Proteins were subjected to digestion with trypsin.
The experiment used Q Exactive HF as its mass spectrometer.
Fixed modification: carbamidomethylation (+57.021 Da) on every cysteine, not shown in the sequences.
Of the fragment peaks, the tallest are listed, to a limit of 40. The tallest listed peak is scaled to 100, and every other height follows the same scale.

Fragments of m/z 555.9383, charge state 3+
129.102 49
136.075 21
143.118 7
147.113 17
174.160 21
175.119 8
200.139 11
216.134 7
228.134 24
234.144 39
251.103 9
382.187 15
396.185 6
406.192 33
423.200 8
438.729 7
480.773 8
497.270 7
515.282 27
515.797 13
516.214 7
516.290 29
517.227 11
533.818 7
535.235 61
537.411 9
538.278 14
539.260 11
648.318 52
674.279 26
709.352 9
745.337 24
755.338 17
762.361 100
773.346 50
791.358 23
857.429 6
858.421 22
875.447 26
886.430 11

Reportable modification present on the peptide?
Yes. The peptide carries the following: oxidation on M2.

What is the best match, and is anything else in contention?
EM(ox)KETGVINLEGDSK
Assignment confidence: firm

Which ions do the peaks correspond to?
129.102  y1-H2O
147.113  y1
200.139  internal IN-CO
216.134  y2-H2O
228.134  internal IN
234.144  y2
396.185  b7(2+)
406.192  y4
516.214  b4-H2O
517.227  y5-H2O
535.235  y5
648.318  y6
674.279  b6-H2O
745.337  y7-NH3
762.361  y7
773.346  b7-H2O
791.358  b7
857.429  y8-H2O
858.421  y8-NH3
875.447  y8
886.430  b8-H2O